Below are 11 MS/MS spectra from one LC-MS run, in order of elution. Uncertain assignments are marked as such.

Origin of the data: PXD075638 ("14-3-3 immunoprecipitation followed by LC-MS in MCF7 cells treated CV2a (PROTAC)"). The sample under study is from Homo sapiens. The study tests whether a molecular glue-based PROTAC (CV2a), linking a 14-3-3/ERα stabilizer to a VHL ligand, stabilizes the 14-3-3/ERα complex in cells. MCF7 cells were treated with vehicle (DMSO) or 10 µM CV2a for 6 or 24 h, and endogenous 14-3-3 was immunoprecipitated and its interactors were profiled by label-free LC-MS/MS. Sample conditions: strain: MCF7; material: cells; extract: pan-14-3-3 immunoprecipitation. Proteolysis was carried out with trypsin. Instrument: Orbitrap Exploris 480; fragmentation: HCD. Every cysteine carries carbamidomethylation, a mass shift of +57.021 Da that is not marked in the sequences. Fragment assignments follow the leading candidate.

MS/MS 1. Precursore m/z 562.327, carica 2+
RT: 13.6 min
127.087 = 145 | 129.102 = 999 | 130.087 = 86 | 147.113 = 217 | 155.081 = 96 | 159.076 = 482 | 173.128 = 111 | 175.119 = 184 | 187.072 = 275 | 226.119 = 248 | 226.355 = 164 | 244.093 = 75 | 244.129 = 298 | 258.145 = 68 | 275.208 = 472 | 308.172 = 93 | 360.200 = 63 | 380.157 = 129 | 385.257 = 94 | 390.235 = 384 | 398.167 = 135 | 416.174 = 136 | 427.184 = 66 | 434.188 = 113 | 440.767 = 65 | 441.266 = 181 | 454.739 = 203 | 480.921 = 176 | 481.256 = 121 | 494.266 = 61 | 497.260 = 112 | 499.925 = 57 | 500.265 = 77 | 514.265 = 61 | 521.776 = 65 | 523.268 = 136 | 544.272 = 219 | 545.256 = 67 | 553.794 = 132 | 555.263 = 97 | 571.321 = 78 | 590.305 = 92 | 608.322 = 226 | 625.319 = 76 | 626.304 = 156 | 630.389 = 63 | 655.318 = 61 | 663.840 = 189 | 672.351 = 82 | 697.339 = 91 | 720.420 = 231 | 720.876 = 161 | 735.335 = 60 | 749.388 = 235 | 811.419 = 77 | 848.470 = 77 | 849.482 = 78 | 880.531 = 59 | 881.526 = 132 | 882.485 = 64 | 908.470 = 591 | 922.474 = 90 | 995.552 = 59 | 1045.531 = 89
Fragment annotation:
147.11	y(1) +K
630.39	y(5)
880.53	y(7) +HL
440.77	y(7)++
995.55	y(8) +D
244.13	b(2) +KD
494.27	b(4) +HL
849.48	b(7) +LLE
129.10	y(1)-H2O
130.09	y(1)-NH3
258.15	y(2)-NH3
226.12	b(2)-H2O
Assignment: KDHLLLEQK [high, 90%]
Chemical formula: C50H86N14O15
Share of listed intensity explained: 23%
Bond coverage: 5 of 8
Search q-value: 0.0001
Neutral mass: 1122.639 Da
Stretches of unproven order: H3-L4, L5-E7

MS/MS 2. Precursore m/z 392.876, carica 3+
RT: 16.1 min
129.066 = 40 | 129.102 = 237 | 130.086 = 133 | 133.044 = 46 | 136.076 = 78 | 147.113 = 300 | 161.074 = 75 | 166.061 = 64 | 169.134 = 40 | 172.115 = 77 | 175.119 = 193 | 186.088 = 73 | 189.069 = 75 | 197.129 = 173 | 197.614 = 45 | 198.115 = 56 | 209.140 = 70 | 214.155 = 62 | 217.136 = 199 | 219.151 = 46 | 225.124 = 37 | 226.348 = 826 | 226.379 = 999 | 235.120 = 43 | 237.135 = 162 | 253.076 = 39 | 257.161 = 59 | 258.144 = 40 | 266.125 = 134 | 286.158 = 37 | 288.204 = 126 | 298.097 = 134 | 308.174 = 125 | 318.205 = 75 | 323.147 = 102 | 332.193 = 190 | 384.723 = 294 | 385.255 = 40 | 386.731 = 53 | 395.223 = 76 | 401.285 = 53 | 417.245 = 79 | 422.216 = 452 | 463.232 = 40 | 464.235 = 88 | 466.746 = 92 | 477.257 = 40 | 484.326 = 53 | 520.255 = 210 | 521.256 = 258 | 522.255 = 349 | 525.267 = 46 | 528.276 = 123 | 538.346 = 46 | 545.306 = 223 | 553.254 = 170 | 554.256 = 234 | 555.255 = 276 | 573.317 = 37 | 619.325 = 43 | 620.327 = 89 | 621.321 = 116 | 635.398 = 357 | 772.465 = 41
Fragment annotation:
175.12	y(1) +R
288.20	y(2) +I
401.29	y(3) +I
538.35	y(4) +H
635.40	y(5) +P
318.21	y(5)++
772.47	y(6) +H
386.73	y(6)++
466.75	y(7)++ +C
217.14	a(2)
133.04	Imm-C(cam)
Assignment: MLCHPHIIR [high, 90%]
Chemical formula: C51H85N17O11S2
Share of listed intensity explained: 14%
Bond coverage: 7 of 8
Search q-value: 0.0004
Neutral mass: 1175.606 Da
Stretches of unproven order: M1-L2

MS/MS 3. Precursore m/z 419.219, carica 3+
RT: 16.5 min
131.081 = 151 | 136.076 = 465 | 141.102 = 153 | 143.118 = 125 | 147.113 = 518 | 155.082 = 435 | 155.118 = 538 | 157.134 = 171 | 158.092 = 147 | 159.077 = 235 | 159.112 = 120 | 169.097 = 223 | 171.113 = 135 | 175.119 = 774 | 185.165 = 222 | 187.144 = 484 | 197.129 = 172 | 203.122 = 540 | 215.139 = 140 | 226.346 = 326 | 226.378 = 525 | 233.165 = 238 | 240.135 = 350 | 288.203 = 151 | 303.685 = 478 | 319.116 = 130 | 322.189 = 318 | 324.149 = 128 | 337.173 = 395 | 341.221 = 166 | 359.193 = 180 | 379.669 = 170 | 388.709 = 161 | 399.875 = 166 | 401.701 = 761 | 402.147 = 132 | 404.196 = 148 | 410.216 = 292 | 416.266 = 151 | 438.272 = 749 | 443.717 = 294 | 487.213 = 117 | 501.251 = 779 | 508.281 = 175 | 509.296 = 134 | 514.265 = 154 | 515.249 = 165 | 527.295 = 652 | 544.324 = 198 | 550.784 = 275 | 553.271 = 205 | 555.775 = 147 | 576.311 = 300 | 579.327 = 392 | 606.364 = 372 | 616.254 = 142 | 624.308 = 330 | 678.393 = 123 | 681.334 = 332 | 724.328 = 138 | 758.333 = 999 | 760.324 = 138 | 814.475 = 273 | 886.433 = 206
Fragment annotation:
175.12	y(1) +R
288.20	y(2) +L
416.27	y(3) +Q
579.33	y(4) +Y
171.11	b(2) +VA
514.27	b(6)
158.09	y(1)-NH3
143.12	a(2)
136.08	Imm-Y
Assignment: VAGNTAYYQLR [high, 90%]
Chemical formula: C56H86N16O17
Share of listed intensity explained: 13%
Bond coverage: 6 of 10
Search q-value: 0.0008
Neutral mass: 1254.635 Da
Stretches of unproven order: V1-A2, G3-A6
Likely also present: GPTIKPCPPCK (3+, m/z 418.88): y(1) 147.11, b(2) 155.08, y(3) 404.20, y(4) 501.25, y(6) 758.33, y(7) 886.43

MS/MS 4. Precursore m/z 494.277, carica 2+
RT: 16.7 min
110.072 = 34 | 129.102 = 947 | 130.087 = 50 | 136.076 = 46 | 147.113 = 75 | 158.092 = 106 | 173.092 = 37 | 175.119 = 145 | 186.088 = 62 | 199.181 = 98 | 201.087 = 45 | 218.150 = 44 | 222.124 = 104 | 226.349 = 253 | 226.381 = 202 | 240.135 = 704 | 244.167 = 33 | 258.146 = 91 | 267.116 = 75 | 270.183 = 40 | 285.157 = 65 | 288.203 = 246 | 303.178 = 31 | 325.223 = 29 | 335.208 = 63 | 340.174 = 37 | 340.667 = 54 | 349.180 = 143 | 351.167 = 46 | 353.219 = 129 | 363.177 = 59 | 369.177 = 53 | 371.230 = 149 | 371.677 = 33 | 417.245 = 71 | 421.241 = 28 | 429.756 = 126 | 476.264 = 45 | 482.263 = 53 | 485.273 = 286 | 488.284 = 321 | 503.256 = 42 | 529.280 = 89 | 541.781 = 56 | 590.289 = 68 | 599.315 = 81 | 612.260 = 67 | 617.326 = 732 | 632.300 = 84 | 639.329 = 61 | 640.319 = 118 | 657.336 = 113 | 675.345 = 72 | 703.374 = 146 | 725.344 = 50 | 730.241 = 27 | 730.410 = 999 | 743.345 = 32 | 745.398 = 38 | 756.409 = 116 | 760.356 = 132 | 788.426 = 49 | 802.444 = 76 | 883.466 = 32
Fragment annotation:
175.12	y(1) +R
488.28	y(4) +EIA
617.33	y(5) +E
730.41	y(6) +L
258.15	b(2) +KE
371.23	b(3) +L
158.09	y(1)-NH3
599.32	y(5)-H2O
240.14	b(2)-H2O
353.22	b(3)-H2O
482.26	b(4)-H2O
485.27	p-H2O++
Assignment: KELEEIAR [low, 55%]; else EKLEEIAR [low, 40%]
Neutral mass: 986.539 Da

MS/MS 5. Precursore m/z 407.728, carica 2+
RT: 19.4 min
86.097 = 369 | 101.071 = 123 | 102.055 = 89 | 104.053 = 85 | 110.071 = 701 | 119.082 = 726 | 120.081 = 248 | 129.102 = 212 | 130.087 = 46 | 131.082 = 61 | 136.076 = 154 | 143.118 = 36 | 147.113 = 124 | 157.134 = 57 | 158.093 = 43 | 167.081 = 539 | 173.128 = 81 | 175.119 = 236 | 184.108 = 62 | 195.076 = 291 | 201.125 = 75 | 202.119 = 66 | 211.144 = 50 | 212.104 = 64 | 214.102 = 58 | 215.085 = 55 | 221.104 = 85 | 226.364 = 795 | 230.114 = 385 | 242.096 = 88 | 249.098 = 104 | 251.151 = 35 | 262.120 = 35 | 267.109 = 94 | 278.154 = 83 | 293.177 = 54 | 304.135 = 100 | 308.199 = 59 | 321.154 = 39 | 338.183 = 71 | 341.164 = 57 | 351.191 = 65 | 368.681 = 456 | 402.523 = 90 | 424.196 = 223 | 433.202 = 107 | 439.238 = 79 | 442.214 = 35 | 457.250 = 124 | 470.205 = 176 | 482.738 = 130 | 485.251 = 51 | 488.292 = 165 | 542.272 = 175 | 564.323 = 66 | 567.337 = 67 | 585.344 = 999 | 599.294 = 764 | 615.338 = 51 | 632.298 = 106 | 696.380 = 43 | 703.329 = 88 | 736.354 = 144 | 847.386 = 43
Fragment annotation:
147.11	y(1) +K
278.15	y(2) +M
488.29	y(4) +PL
585.34	y(5) +P
293.18	y(5)++
230.11	b(2) +TQ
129.10	y(1)-H2O
130.09	y(1)-NH3
696.38	y(6)-NH3
212.10	b(2)-H2O
202.12	a(2)
308.20	internal-PPL
439.24	internal-PPLM
86.10	Imm-L/I
101.07	Imm-Q
104.05	Imm-M
Assignment: TQPPLMK [high, 95%]
Chemical formula: C36H63N9O10S
Share of listed intensity explained: 27%
Bond coverage: 4 of 6
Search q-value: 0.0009
Neutral mass: 813.441 Da
Stretches of unproven order: T1-Q2, P4-L5
Likely also present: QMVEHGGFYR (3+, m/z 408.53): y(1) 175.12, y(2) 338.18, y(3) 485.25, y(4) 542.27, y(5) 599.29, y(6) 736.35

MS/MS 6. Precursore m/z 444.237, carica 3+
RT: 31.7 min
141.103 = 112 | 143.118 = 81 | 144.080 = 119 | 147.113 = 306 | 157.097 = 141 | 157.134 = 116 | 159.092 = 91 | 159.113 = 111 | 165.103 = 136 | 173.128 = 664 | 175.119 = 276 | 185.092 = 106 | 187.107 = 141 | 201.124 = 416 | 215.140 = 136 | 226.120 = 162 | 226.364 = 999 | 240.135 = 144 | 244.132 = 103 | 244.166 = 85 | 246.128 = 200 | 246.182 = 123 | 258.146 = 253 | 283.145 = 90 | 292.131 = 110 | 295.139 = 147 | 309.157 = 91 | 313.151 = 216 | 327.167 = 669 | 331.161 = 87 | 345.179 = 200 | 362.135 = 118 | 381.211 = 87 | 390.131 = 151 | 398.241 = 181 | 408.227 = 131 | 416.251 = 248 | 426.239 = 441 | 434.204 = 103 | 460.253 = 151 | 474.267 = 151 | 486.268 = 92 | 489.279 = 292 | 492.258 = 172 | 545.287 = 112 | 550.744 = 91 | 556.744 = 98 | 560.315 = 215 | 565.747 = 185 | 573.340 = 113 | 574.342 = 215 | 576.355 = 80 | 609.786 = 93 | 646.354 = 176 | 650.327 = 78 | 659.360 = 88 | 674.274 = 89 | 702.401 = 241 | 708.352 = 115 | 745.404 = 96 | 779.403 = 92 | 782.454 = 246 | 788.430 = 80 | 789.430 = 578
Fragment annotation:
147.11	y(1) +K
782.45	y(7)
Assignment: FQCIGSLQHIK [low, 60%]
Neutral mass: 1329.689 Da

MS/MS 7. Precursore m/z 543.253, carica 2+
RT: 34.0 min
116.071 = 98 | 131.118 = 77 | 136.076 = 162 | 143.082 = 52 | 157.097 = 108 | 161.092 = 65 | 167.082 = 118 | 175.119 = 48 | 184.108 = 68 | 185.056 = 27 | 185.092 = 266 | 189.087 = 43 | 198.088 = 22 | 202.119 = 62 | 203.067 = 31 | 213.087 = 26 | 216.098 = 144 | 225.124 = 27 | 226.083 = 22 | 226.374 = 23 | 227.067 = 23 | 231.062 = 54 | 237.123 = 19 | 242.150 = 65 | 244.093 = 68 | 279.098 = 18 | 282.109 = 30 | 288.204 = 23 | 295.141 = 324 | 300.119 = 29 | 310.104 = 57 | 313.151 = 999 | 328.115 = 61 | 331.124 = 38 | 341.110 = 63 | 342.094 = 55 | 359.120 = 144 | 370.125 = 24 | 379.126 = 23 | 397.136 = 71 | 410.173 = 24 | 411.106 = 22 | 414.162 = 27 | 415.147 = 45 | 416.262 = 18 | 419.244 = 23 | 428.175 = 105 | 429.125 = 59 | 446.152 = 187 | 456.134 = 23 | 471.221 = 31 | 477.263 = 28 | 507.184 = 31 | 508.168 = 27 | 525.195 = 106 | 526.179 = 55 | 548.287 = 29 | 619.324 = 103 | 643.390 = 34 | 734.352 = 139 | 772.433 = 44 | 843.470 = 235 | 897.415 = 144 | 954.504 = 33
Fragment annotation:
175.12	y(1) +R
288.20	y(2) +L
419.24	y(3) +M
548.29	y(4) +E
619.32	y(5) +A
734.35	y(6) +D
897.42	y(7) +Y
189.09	b(2) +ST
161.09	a(2)
136.08	Imm-Y
Assignment: STYDAEMLR [high, 90%]
Chemical formula: C45H72N12O17S
Share of listed intensity explained: 15%
Bond coverage: 7 of 8
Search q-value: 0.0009
Neutral mass: 1084.491 Da
Stretches of unproven order: S1-T2
Likely also present: LQAENLQLR (2+, m/z 542.81): b(2) 242.15, y(3) 416.26, y(5) 643.39, y(6) 772.43, y(7) 843.47

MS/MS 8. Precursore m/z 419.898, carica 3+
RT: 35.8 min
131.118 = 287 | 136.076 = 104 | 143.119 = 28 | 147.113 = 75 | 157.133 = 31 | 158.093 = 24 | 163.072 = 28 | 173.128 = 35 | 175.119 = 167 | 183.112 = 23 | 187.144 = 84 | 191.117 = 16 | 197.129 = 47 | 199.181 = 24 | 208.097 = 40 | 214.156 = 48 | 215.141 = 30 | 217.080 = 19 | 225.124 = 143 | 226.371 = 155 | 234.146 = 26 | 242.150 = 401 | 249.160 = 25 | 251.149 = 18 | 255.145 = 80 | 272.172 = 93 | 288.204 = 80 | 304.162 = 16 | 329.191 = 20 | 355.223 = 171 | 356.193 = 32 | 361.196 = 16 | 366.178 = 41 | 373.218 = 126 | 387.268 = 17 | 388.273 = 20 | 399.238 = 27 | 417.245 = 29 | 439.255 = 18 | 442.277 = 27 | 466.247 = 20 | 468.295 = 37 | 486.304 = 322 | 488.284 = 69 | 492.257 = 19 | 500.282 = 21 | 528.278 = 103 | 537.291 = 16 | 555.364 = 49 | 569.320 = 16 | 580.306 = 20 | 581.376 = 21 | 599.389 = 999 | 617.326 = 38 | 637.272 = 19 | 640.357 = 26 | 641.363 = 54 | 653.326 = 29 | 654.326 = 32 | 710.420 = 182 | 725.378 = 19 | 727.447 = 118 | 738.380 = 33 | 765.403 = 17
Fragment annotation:
175.12	y(1) +R
288.20	y(2) +L
417.25	y(3) +E
488.28	y(4) +A
617.33	y(5) +E
399.24	b(3) +RIE
528.28	b(4) +E
641.36	b(5) +L
158.09	y(1)-NH3
191.12	b(3)-H2O++
500.28	a(4)
Assignment: RIEELEAELR [high, 90%]
Chemical formula: C53H92N16O19
Share of listed intensity explained: 13%
Bond coverage: 7 of 9
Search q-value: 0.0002
Neutral mass: 1256.672 Da
Stretches of unproven order: R1-E3

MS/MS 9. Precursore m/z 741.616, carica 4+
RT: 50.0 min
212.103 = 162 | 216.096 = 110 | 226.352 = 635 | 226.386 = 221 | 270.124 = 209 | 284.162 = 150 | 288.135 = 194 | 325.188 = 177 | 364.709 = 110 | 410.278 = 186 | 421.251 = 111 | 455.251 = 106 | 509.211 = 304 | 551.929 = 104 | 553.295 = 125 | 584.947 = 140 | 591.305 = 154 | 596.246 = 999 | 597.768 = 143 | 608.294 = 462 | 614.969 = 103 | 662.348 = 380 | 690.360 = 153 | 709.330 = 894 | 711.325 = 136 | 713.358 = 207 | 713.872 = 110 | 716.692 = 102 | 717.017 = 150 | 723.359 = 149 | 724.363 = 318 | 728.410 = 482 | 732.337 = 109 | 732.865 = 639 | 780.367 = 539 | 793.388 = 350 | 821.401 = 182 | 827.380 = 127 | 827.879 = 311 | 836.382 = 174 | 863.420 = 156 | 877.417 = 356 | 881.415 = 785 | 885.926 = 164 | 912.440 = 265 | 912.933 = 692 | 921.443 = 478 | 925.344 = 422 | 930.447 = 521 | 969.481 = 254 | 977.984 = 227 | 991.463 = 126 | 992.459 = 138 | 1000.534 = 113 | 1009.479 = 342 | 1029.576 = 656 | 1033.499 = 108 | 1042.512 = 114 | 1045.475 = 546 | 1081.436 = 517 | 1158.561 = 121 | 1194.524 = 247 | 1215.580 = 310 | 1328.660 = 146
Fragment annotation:
509.21	y(4)
596.25	y(5) +S
709.33	y(6) +L
780.37	y(7) +A
881.42	y(8) +T
1009.48	y(9) +Q
713.36	y(19)+++
216.10	b(2) +QS
836.38	b(15)++
885.93	b(16)++ +V
921.44	b(17)++ +A
977.98	b(18)++ +L
930.45	b(26)+++
991.46	y(9)-H2O
992.46	y(9)-NH3
827.38	b(15)-H2O++
827.88	b(15)-NH3++
877.42	b(16)-NH3++
912.44	b(17)-H2O++
912.93	b(17)-NH3++
969.48	b(18)-NH3++
1033.50	b(19)-NH3++
Assignment: QSSSEGIHLEHHLSEVALQTALSCSSR [high, 90%]
Chemical formula: C122H199N39O45S
Share of listed intensity explained: 45%
Bond coverage: 12 of 26
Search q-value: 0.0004
Neutral mass: 2962.435 Da
Stretches of unproven order: Q1-S2, S3-H8, L9-E15, C24-S26

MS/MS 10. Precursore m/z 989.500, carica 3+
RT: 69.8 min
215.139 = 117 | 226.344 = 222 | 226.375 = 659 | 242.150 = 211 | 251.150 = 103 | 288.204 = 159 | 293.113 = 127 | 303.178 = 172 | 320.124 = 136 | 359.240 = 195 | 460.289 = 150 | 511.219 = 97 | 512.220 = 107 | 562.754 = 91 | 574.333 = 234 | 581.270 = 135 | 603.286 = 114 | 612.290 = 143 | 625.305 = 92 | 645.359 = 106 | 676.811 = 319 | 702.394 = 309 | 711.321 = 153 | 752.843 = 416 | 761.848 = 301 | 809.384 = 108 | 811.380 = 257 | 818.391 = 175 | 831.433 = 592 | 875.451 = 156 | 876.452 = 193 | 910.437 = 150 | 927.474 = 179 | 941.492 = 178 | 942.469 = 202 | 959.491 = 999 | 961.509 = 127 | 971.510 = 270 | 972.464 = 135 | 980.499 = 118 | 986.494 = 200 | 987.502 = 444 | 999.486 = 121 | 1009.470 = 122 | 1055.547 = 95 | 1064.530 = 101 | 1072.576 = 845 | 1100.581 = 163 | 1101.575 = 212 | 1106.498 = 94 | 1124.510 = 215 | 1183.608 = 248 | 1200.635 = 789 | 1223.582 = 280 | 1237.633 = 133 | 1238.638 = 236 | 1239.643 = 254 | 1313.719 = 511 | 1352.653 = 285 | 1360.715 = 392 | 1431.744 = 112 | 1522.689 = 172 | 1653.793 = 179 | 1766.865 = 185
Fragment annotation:
288.20	y(2) +IR
359.24	y(3) +A
460.29	y(4) +T
574.33	y(5) +N
702.39	y(6) +Q
831.43	y(7) +E
959.49	y(8) +Q
1072.58	y(9) +L
1200.64	y(10) +Q
1313.72	y(11) +L
811.38	b(7)
1009.47	b(9) +PT
1124.51	b(10) +D
562.75	b(10)++
1223.58	b(11) +V
612.29	b(11)++
676.81	b(12)++ +E
1653.79	b(15) +STL
1766.87	b(16) +L
941.49	y(8)-H2O
942.47	y(8)-NH3
1055.55	y(9)-NH3
1183.61	y(10)-NH3
1237.63	y(22)-H2O++
1106.50	b(10)-H2O
603.29	b(11)-H2O++
711.32	b(13)-H2O++
1522.69	b(14)-H2O
761.85	b(14)-H2O++
818.39	b(15)-H2O++
215.14	internal-TI
242.15	internal-LQ
Assignment: ETIMAHQPTDVESTLLQLQEQNTAIR [very high, 99%]
Chemical formula: C125H208N36O45S
Share of listed intensity explained: 58%
Bond coverage: 15 of 25
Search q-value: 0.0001
Neutral mass: 2965.478 Da
Stretches of unproven order: E1-Q7, P8-T9, S13-L15, I25-R26

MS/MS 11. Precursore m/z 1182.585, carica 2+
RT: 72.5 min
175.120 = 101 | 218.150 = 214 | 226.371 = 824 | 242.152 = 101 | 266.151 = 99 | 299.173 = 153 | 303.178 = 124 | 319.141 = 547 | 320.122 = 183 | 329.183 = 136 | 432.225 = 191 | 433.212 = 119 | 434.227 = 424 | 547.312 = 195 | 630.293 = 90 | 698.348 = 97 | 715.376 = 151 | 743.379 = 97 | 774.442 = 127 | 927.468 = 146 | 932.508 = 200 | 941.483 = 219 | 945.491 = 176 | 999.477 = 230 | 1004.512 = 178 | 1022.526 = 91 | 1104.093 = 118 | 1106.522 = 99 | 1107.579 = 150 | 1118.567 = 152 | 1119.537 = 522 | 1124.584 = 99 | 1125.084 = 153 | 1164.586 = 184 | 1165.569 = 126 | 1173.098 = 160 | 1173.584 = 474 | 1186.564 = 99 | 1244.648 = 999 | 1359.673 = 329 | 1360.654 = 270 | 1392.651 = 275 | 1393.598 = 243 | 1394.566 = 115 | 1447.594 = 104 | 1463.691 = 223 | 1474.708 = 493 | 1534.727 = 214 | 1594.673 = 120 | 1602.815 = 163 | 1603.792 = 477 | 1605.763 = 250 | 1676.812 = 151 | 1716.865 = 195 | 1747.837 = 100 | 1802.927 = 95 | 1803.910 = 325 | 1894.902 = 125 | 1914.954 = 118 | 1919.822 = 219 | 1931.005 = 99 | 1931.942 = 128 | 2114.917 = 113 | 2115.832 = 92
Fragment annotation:
175.12	y(1) +R
1106.52	y(10)
1392.65	y(13) +GTQ
1463.69	y(14) +A
1534.73	y(15) +A
1605.76	y(16) +A
1676.81	y(17) +A
1747.84	y(18) +A
1894.90	y(19) +F
266.15	b(3)-H2O
1173.58	p-H2O++
Assignment: SVPSVFAAAAAGTQGWQGLSSSER [high, 90%]
Chemical formula: C102H158N30O35
Share of listed intensity explained: 16%
Bond coverage: 9 of 23
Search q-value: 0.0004
Neutral mass: 2363.155 Da
Stretches of unproven order: S1-V5, G12-Q14, G15-E23